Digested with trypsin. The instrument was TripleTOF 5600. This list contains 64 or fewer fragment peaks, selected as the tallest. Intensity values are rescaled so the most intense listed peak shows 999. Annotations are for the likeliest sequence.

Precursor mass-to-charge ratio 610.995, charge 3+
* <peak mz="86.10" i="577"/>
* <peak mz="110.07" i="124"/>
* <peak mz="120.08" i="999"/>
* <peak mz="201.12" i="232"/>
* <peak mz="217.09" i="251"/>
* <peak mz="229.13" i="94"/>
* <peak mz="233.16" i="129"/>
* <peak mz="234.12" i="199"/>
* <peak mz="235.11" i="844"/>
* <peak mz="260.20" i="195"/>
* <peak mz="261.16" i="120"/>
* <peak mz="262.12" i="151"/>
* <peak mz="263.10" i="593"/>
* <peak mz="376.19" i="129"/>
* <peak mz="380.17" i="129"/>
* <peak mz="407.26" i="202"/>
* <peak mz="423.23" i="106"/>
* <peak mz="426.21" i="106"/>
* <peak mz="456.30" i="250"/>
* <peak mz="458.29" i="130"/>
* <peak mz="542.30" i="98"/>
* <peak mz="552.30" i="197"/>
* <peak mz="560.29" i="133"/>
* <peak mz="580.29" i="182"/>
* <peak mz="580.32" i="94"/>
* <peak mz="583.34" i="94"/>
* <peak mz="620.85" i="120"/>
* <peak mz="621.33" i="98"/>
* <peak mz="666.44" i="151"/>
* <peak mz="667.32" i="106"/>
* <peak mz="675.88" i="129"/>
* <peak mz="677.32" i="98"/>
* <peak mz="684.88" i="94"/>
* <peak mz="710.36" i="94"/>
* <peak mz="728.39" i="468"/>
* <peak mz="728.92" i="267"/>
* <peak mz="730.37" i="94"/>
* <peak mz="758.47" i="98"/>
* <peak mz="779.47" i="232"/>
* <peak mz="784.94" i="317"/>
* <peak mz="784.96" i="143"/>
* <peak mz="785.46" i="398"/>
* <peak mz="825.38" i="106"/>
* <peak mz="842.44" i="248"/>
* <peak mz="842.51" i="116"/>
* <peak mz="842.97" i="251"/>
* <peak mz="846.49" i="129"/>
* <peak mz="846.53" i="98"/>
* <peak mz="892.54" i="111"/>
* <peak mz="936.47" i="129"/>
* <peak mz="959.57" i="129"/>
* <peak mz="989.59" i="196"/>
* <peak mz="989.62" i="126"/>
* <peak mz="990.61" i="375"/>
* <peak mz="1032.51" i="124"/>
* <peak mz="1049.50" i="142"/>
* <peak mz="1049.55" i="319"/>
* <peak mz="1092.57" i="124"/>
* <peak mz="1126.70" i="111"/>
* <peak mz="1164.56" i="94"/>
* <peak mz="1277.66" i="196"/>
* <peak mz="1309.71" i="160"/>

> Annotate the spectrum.
| m/z | ion |
|---|---|
| 86.10 | L/I immonium |
| 120.08 | F immonium |
| 233.16 | int(IF-CO) |
| 235.11 | a2 |
| 260.20 | y2 |
| 261.16 | int(IF) |
| 263.10 | b2 |
| 376.19 | b3 |
| 380.17 | int(QNH) |
| 407.26 | y3 |
| 620.85 | y11²⁺ |
| 684.88 | y12²⁺ |
| 728.39 | y13²⁺ |
| 784.94 | y14²⁺ |
| 842.44 | y15²⁺ |
| 892.54 | y8 |
| 989.59 | y9 |

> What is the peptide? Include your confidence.
FDLSQNHPLGMAIFLK
P(correct): 0.99

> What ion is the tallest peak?
m/z 120.08, ion F immonium, the immonium ion of phenylalanine.

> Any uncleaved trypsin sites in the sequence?
It has none.

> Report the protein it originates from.
Fatty acid synthase (FASN, P49327), residues 1772 to 1787.